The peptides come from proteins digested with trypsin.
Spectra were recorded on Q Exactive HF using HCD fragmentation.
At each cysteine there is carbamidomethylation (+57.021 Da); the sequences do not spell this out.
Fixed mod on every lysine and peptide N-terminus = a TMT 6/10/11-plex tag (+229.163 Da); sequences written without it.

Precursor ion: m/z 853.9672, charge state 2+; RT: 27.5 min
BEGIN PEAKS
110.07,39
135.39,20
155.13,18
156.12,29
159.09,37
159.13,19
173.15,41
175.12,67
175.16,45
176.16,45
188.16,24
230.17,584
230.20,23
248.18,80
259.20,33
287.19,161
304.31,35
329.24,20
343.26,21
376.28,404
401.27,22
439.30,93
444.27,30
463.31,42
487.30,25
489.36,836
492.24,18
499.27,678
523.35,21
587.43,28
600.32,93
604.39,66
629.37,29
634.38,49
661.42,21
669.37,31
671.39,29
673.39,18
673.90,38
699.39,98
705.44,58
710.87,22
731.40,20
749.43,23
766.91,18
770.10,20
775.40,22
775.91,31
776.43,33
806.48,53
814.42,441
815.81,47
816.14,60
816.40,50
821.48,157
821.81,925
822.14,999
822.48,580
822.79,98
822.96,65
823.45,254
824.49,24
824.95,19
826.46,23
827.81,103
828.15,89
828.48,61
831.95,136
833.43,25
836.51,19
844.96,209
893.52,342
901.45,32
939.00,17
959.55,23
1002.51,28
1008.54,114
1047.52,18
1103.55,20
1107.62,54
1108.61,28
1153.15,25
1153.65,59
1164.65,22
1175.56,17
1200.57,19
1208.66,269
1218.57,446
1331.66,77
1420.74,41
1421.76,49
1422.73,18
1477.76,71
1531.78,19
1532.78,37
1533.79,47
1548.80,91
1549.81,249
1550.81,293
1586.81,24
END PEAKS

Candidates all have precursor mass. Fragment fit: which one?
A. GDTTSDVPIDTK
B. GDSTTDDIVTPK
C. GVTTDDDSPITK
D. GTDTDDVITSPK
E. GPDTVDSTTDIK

GPDTVDSTTDIK, candidate E.

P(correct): 99%
What each peak is: whole tag at 230.17; a1 at 259.20; b1 at 287.19; y1 at 376.28; y2 at 489.36; b3 at 499.27; b4 at 600.32; y3 at 604.39; a5 at 671.39; b5 at 699.39; y4 at 705.44; y11(2+) at 710.87; y5 at 806.48; b6 at 814.42; precursor-18(2+) at 844.96; y6 at 893.52; b7 at 901.45; y7 at 1008.54; b9 at 1103.55; y8 at 1107.62; b10-18 at 1200.57; y9 at 1208.66; b10 at 1218.57; b11 at 1331.66; y11 at 1420.74; y11 isotope at 1421.76